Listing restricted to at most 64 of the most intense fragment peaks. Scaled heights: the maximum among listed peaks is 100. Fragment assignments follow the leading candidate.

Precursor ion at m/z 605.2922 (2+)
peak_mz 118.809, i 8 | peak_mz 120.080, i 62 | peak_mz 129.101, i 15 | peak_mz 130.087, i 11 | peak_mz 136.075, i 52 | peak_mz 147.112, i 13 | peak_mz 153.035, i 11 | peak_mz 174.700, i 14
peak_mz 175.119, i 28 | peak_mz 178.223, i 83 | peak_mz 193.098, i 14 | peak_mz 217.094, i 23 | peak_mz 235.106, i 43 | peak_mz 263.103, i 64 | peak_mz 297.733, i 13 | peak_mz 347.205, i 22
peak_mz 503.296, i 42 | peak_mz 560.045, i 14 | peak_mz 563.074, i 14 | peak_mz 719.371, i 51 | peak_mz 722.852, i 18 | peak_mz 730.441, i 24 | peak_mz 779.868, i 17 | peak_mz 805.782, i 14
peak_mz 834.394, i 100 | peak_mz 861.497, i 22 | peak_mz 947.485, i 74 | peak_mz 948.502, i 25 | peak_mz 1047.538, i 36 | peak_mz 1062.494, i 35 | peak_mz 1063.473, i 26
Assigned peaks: 175.119 -> y1 | 347.205 -> y3 | 503.296 -> y5 | 719.371 -> y7 | 834.394 -> y8 | 947.485 -> y9 | 1062.494 -> y10 | 263.103 -> b2 | 235.106 -> a2 | 120.080 -> F immonium
Proposed peptide: FDLDDTGVATR [confident]
PTMs: none; Theoretical neutral mass: 1208.5673 Da; Intensity explained: 53%; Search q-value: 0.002; From protein: Uncharacterized protein (I4F81_002967, A0ACC3BR16); Protein positions: 112-122; Measured neutral mass: 1208.570 Da; Stretches of unproven order: D5-T6, G7-V8, A9-T10

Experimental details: Derived from Pyropia haitanensis. Sample conditions: material: thalli; treatment: hydrated (control). The protein sample was treated with trypsin for digestion. Precursors were fragmented using HCD; instrument: Orbitrap Fusion Lumos.